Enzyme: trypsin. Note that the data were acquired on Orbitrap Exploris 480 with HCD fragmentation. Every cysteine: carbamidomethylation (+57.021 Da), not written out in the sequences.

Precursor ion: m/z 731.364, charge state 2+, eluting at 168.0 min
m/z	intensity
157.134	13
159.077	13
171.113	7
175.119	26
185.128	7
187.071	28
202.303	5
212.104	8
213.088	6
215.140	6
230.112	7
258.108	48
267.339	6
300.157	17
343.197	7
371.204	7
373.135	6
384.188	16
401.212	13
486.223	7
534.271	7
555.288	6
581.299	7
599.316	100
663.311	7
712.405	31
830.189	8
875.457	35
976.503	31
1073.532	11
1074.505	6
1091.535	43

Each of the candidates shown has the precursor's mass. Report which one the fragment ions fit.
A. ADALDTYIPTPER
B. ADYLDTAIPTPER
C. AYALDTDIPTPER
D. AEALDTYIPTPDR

Answer: A

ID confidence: secure
Assignments: y1 175.119, y3 401.212, y5 599.316, y6 712.405, y7 875.457, y8 976.503, y9 1091.535, b2 187.071, b3 258.108, b5 486.223, y3-NH3 384.188, y5-H2O 581.299, y9-H2O 1073.532, y9-NH3 1074.505, a2 159.077, a3 230.112, internal-AL-CO 157.134, internal-AL 185.128, internal-DAL 300.157